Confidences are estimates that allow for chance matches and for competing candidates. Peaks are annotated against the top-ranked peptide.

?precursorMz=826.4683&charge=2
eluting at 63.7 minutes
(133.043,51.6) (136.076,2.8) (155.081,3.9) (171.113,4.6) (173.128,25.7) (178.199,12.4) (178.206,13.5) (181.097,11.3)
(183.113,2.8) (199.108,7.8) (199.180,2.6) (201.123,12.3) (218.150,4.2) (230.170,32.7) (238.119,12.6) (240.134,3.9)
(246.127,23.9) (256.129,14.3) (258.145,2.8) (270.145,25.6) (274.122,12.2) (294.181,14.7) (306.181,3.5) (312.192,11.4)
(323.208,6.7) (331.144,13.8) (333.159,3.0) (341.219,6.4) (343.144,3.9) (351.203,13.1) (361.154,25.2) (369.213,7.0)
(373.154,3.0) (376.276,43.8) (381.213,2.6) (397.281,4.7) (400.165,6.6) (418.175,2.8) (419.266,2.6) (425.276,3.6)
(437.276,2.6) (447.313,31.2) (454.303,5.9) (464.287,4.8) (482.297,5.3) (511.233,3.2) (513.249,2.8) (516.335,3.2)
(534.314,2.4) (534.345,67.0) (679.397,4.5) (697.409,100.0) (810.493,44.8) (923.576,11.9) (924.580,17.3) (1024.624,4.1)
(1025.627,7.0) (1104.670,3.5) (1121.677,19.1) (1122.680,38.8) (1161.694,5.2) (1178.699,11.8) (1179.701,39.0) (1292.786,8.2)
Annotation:
  133.043 imm C(cam)
  136.076 imm Y
  155.081 int(GP)
  171.113 int(LG)
  173.128 a2
  181.097 int(PT-H2O)
  183.113 b2-H2O
  199.108 int(PT)
  201.123 b2
  230.170 whole tag
  238.119 int(GPT-H2O)
  246.127 int(LC(+57.02)-CO)
  256.129 int(GPT)
  274.122 int(LC(+57.02))
  294.181 int(PTL-H2O)
  312.192 int(PTL)
  331.144 int(C(+57.02)LG)
  333.159 a3
  343.144 b3-H2O
  361.154 b3
  369.213 int(LGPT)
  376.276 y1
  425.276 int(PTLI)
  447.313 y2
  513.249 b5-H2O
  516.335 y3-H2O
  534.345 y3
  679.397 y4-H2O
  697.409 y4
  810.493 y5
  923.576 y6
  1024.624 y7
  1121.677 y8
  1178.699 y9
Best match: SLC(+57.02)LGPTLIYSAK(+229.16)
P(correct): 0.99
Modified residues: carbamidomethylation on C3 and a TMT 6/10/11-plex tag on K13
Theoretical neutral mass: 1650.9218 Da
Error: +0.2 ppm
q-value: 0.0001
From protein: Succinate dehydrogenase cytochrome b560 subunit, mitochondrial (Sdhc, Q9CZB0)
Position in protein: 105-117
Taxon: Mus musculus
Observed mass: 1650.922 Da
Order not shown by the fragments: S1-L2

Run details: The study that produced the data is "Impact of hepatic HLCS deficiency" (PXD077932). The sample was prepared from Mus musculus. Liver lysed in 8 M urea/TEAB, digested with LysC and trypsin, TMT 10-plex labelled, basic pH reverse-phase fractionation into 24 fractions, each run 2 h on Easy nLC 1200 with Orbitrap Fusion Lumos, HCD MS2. Sample details: run type: fraction series; material: liver; genotype: Hlcs floxed; time: 24 h fasted; tmt mix: eGFP-injected control and iCre-injected Hlcs liver knockout; fraction: 8. The proteins were cleaved with trypsin. The peptide ions were fragmented by HCD; the mass spectrometer was Orbitrap Fusion Lumos.